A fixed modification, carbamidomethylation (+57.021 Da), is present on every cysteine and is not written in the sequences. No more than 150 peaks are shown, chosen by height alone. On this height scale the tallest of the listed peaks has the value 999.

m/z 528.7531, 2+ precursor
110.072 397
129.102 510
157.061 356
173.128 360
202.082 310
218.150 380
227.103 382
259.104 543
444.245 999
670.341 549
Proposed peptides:
1. SNGQPEPEAK - confident, 99%
Calculated monoisotopic mass: 1055.4884 Da; Bond coverage: 5 of 9; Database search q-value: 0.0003; Protein: Immunoglobulin heavy constant mu (IGHM, A0A5F5PLA4); Residues: 390-399; Residues the ladder does not order: S1-N2, P5-E6, P7-E8, A9-K10
Assignments: 218.150 is y2, 444.245 is y4, 670.341 is y6, 202.082 is b2, 259.104 is b3, 129.102 is y1-H2O, 227.103 is internal PE

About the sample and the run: Sample organism: Equus caballus. The sample: material: synovial fluid; extract: native (no depletion). Protein cleavage by trypsin. The peptides were measured on Q Exactive.